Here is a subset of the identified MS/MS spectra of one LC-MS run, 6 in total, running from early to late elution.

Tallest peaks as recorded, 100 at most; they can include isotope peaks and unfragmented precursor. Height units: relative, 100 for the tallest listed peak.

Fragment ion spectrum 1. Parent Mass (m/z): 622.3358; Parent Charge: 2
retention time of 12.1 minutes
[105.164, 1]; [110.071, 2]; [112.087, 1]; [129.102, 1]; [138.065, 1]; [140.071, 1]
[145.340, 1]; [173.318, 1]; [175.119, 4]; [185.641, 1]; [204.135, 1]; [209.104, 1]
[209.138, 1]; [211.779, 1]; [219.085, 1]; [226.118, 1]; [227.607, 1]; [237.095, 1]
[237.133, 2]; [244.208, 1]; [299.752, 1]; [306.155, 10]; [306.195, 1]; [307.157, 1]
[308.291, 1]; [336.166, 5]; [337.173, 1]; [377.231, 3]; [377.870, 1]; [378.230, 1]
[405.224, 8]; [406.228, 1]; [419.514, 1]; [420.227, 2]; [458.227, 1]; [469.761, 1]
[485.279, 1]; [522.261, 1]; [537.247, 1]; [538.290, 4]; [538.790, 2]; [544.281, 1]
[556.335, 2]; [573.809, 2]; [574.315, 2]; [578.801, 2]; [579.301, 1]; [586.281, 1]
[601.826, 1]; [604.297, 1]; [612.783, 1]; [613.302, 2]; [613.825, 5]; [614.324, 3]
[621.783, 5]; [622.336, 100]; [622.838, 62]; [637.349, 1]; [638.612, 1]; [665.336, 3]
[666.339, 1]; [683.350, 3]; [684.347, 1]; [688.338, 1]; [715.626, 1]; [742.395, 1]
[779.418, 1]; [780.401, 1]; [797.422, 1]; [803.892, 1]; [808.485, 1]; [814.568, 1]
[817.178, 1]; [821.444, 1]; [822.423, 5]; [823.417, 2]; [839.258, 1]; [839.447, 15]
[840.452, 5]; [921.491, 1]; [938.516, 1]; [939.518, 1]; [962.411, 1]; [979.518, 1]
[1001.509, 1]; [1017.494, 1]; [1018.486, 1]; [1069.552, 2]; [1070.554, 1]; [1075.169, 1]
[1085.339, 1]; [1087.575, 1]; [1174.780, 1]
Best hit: PAHVPGEAGPRR
Posterior probability: 0.99
Labelled peaks:
imm. H	110.07
imm. R-17	112.09
y1	175.12
internal AH	209.10
internal HV-28	209.14
internal AGP	226.12
internal HV	237.13
b3	306.16
b3 isotope	307.16
a4	377.23
b4	405.22
b4 isotope	406.23
y8^2	420.23
y9^2	469.76
y10^2	538.29
y10^2 isotope	538.79
y5	556.34
y11^2	573.81
y11^2 isotope	574.32
precursor-17^2	613.83
precursor-17^2 isotope	614.32
precursor^2	622.34
precursor^2 isotope	622.84
b7	688.34
y7	742.40
y8-18	821.44
y8-17	822.42
y8	839.45
y8 isotope	840.45
y9-17	921.49
y9	938.52
y9 isotope	939.52
b11	1069.55
b11 isotope	1070.55

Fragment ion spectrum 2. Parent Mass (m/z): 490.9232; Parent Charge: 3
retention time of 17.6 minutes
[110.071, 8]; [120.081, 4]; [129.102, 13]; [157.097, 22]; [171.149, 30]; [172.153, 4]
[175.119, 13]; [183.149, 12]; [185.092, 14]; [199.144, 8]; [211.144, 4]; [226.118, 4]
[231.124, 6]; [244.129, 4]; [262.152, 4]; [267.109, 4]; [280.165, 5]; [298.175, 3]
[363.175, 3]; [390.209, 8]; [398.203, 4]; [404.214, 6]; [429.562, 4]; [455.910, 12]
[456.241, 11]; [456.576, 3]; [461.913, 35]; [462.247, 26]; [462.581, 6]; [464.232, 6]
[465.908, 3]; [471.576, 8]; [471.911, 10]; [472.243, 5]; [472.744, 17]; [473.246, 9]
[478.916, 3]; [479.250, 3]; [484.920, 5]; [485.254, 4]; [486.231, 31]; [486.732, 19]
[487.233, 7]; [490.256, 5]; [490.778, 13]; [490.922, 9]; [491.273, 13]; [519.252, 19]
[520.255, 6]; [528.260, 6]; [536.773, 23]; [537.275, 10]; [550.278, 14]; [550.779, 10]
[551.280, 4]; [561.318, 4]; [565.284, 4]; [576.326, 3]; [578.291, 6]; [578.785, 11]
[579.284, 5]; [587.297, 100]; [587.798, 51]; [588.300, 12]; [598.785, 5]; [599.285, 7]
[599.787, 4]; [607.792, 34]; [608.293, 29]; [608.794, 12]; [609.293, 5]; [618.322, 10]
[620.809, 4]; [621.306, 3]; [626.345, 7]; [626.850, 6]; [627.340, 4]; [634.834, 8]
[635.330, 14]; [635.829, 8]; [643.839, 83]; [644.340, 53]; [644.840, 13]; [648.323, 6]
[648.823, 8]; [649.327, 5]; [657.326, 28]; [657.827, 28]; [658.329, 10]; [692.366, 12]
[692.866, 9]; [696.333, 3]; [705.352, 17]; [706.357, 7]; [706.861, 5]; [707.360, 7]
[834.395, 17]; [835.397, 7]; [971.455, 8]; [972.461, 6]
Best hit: SPLTQHFQNSRR
Posterior probability: 0.99
Labelled peaks:
imm. H	110.07
imm. F	120.08
a2	157.10
y1	175.12
internal PL-28	183.15
b2	185.09
internal PL	211.14
b3-18	280.17
b3	298.18
y6^2	404.21
y10^3	429.56
y11^3	461.91
y11^3 isotope	462.25
y11^3 2nd isotope	462.58
y7-17^2	464.23
y7^2	472.74
y7^2 isotope	473.25
precursor-18^3	484.92
precursor-18^3 isotope	485.25
precursor^3	490.92
y8-17^2	528.26
y8^2	536.77
y8^2 isotope	537.28
y9-18^2	578.29
y9-17^2	578.79
y9-17^2 isotope	579.28
y9^2	587.30
y9^2 isotope	587.80
y9^2 2nd isotope	588.30
y10-18^2	634.83
y10-17^2	635.33
y10-17^2 isotope	635.83
y10^2	643.84
y10^2 isotope	644.34
y10^2 2nd isotope	644.84
b11^2	648.82
b11^2 isotope	649.33
y11^2	692.37
y11^2 isotope	692.87

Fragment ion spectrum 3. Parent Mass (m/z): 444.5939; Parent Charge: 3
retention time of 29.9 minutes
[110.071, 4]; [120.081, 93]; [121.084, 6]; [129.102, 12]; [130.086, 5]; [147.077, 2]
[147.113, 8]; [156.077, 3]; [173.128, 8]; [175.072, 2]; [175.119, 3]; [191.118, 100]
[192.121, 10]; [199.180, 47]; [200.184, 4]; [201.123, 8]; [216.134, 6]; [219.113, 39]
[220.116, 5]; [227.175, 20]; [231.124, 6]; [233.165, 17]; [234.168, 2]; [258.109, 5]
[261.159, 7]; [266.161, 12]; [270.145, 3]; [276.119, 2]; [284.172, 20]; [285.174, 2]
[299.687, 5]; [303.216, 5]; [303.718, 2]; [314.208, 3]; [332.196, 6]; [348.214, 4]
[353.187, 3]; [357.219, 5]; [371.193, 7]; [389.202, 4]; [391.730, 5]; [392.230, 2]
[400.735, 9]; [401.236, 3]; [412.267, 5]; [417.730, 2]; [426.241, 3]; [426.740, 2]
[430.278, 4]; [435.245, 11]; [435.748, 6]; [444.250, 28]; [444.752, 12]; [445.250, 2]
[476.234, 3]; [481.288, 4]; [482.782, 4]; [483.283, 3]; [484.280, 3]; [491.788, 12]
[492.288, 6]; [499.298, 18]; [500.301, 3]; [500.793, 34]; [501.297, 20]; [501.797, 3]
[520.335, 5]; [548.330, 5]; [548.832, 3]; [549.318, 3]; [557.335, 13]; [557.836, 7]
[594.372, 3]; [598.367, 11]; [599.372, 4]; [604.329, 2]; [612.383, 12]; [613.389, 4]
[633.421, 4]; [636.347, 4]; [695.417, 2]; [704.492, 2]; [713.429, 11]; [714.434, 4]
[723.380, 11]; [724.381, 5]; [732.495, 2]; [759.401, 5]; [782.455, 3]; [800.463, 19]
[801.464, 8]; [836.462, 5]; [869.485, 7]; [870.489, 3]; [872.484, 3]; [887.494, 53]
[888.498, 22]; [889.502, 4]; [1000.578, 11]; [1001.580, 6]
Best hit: AFILSSTLSKHK
Posterior probability: 0.99
Labelled peaks:
imm. H	110.07
imm. F	120.08
imm. F isotope	121.08
y1-18	129.10
y1-17	130.09
internal SS-28	147.08
y1	147.11
internal LS-28	173.13
internal SS	175.07
a2	191.12
a2 isotope	192.12
internal LS	201.12
internal SK	216.13
b2	219.11
b2 isotope	220.12
internal FI-28	233.17
internal FI-28 isotope	234.17
internal SST-18	258.11
internal FI	261.16
y2-18	266.16
internal SST	276.12
y2	284.17
y2 isotope	285.17
internal ILS	314.21
b3	332.20
y6-18^2	348.21
y6^2	357.22
internal LSST	389.20
y7-18^2	391.73
y7-18^2 isotope	392.23
y7^2	400.74
y7^2 isotope	401.24
y3	412.27
y8-18^2	435.25
y8-18^2 isotope	435.75
y4-18	481.29
y9-18^2	491.79
y9-18^2 isotope	492.29
y4	499.30
y4 isotope	500.30
y9^2	500.79
y9^2 isotope	501.30
y9^2 2nd isotope	501.80
y10-18^2	548.33
y10-18^2 isotope	548.83
y10^2	557.34
y10^2 isotope	557.84
y5-18	594.37
y5	612.38
y5 isotope	613.39
y6-18	695.42
y6	713.43
y6 isotope	714.43
y7-18	782.46
y7	800.46
y7 isotope	801.46
y8-18	869.49
y8-18 isotope	870.49
y8	887.49
y8 isotope	888.50
y8 2nd isotope	889.50
y9	1000.58
y9 isotope	1001.58
Likely also present: LLRHLVPAAALR (3+), giving y1 175.12, b2 227.18, y4 430.28, b4 520.34, y6 598.37, b5 633.42

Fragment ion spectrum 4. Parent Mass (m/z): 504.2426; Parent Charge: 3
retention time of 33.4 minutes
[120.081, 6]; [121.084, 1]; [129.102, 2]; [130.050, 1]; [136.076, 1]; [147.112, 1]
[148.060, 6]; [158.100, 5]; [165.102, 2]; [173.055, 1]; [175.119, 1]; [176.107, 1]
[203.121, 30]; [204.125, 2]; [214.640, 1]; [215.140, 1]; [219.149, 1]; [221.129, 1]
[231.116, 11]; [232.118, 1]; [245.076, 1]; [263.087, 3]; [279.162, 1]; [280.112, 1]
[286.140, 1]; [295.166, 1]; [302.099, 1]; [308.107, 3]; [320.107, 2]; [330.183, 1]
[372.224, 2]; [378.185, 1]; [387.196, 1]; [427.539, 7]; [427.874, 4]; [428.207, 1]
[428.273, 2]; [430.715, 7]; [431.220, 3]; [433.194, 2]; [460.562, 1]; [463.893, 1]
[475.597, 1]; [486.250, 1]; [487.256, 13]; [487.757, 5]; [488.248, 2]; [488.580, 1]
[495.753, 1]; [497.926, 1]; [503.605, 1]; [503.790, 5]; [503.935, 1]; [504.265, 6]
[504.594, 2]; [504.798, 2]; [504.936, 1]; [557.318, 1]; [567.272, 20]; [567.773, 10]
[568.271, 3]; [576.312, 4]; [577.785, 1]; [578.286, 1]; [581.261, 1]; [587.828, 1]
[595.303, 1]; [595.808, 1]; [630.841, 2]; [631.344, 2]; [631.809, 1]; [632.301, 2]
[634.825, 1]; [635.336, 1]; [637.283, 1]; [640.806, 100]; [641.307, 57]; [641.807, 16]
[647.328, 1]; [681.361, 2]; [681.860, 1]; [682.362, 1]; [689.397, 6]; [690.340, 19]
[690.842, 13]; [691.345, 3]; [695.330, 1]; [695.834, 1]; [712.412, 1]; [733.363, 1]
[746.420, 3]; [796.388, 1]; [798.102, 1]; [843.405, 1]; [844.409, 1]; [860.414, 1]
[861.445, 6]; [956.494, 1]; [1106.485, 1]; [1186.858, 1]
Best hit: MVFC[Carbamidomethyl]LSSEEPRR
Posterior probability: 0.99
Labelled peaks:
imm. F	120.08
imm. F isotope	121.08
y1	175.12
a2	203.12
a2 isotope	204.13
y3^2	214.64
b2	231.12
b2 isotope	232.12
y4^2	279.16
internal FC[Carbamidomethyl]-28	280.11
internal FC[Carbamidomethyl]	308.11
b3	378.19
y6^2	387.20
y10^3	427.54
y10^3 isotope	427.87
y10^3 2nd isotope	428.21
y3	428.27
y7^2	430.72
y7^2 isotope	431.22
y11^3	460.56
y8^2	487.26
y8^2 isotope	487.76
y4	557.32
y9^2	567.27
y9^2 isotope	567.77
y9^2 2nd isotope	568.27
y10^2	640.81
y10^2 isotope	641.31
y10^2 2nd isotope	641.81
y11^2	690.34
y11^2 isotope	690.84
y11^2 2nd isotope	691.35
y7	860.41

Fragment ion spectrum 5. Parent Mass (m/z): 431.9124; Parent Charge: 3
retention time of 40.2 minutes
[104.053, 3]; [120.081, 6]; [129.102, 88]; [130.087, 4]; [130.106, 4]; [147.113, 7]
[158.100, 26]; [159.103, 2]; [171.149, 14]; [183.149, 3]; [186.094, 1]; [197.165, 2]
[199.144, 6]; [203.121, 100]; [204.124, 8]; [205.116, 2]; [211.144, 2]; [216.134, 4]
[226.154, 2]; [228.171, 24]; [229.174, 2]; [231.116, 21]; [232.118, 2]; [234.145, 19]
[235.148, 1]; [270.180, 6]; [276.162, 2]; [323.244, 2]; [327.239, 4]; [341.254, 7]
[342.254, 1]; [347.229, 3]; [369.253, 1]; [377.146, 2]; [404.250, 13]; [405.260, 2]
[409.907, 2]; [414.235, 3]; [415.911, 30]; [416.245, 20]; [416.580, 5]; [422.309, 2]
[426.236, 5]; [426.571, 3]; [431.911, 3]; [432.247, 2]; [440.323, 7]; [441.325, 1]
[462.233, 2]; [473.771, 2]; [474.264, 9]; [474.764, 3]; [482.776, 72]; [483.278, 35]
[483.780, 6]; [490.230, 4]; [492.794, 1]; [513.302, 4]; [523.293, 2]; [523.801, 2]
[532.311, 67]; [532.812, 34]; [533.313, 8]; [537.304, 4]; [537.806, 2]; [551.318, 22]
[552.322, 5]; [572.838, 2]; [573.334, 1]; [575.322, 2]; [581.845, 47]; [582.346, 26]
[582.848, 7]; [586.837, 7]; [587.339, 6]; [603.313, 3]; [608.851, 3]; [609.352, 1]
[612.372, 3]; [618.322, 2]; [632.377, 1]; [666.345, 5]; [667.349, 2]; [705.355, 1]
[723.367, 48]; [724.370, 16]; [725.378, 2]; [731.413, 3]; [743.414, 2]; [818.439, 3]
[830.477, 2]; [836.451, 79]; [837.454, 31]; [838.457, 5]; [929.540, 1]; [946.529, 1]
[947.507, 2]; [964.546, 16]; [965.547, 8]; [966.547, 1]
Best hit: MVVKIGDFGISK
Posterior probability: 0.99
Labelled peaks:
imm. M	104.05
imm. F	120.08
y1-18	129.10
y1-17	130.09
y1-18 isotope	130.11
y1	147.11
internal VV-28	171.15
internal VV	199.14
a2	203.12
a2 isotope	204.12
y2-18	216.13
internal VK	228.17
internal VK isotope	229.17
b2	231.12
b2 isotope	232.12
y2	234.15
y2 isotope	235.15
y5^2	276.16
internal VVK	327.24
internal VKI	341.25
internal VKI isotope	342.25
y3	347.23
internal GDFG	377.15
y4	404.25
internal KIGD	414.24
precursor-17^3	426.24
precursor-17^3 isotope	426.57
precursor^3	431.91
precursor^3 isotope	432.25
internal VVKI	440.32
internal VVKI isotope	441.33
y9-18^2	473.77
y9-17^2	474.26
y9-17^2 isotope	474.76
y9^2	482.78
y9^2 isotope	483.28
y9^2 2nd isotope	483.78
y10-17^2	523.80
y10^2	532.31
y10^2 isotope	532.81
y10^2 2nd isotope	533.31
y5	551.32
y5 isotope	552.32
y11-18^2	572.84
y11^2	581.85
y11^2 isotope	582.35
y11^2 2nd isotope	582.85
y6	666.35
y6 isotope	667.35
y7-18	705.36
y7	723.37
y7 isotope	724.37
y7 2nd isotope	725.38
b7	743.41
y8-18	818.44
y8	836.45
y8 isotope	837.45
y8 2nd isotope	838.46
y9-18	946.53
b9	947.51
y9	964.55
y9 isotope	965.55
y9 2nd isotope	966.55

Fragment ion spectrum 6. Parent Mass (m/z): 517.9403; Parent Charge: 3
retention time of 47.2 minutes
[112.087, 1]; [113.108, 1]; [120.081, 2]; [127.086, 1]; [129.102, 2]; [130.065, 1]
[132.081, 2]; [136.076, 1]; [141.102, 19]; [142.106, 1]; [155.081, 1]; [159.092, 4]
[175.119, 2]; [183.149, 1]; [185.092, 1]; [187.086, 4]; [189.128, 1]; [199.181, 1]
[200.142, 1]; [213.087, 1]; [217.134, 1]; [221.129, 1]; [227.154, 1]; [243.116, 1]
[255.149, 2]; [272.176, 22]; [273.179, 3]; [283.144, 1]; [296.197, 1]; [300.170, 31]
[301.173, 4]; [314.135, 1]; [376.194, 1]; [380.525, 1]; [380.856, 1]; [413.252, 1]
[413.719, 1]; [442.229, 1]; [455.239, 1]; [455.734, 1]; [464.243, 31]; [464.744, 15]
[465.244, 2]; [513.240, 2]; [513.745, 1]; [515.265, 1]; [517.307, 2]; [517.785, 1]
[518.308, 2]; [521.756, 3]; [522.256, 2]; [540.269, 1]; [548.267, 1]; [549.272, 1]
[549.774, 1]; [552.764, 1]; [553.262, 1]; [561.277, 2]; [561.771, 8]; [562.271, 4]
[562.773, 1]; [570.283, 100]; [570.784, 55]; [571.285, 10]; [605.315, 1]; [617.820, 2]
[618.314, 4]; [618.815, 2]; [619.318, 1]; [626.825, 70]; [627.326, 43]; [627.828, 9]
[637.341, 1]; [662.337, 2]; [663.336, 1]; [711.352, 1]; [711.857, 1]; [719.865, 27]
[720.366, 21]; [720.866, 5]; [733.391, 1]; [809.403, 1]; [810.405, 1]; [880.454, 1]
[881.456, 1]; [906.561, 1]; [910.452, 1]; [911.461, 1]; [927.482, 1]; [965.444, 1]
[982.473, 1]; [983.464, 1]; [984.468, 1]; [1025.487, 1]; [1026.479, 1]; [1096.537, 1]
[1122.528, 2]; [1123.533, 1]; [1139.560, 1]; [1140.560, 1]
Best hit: IWIPDTFFRNSR
Posterior probability: 0.99
Labelled peaks:
imm. R-17	112.09
imm. F	120.08
imm. W	159.09
y1	175.12
internal PD-28	185.09
internal PD	213.09
a2	272.18
a2 isotope	273.18
b2	300.17
b2 isotope	301.17
internal PDT	314.14
y3	376.19
y9^3	380.53
y9^3 isotope	380.86
b3	413.25
y6^2	413.72
y7-18^2	455.24
y7-17^2	455.73
y7^2	464.24
y7^2 isotope	464.74
y7^2 2nd isotope	465.24
y8-17^2	513.24
y8-17^2 isotope	513.75
y4-17	515.27
y8^2	521.76
y8^2 isotope	522.26
y9-18^2	561.28
y9-17^2	561.77
y9-17^2 isotope	562.27
y9-17^2 2nd isotope	562.77
y9^2	570.28
y9^2 isotope	570.78
y9^2 2nd isotope	571.29
y10-18^2	617.82
y10-17^2	618.31
y10-17^2 isotope	618.82
y10-17^2 2nd isotope	619.32
y10^2	626.83
y10^2 isotope	627.33
y10^2 2nd isotope	627.83
y5-17	662.34
y5-17 isotope	663.34
y11-17^2	711.35
y11-17^2 isotope	711.86
y11^2	719.87
y11^2 isotope	720.37
y11^2 2nd isotope	720.87
y6-17	809.40
y6-17 isotope	810.41
y7-17	910.45
y7-17 isotope	911.46
y7	927.48
y8-17	1025.49
y9-17	1122.53
y9-17 isotope	1123.53
y9	1139.56
y9 isotope	1140.56

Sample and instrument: Sample conditions: run type: standard. MS2 fragmentation method: HCD. The peptides are synthetic standards.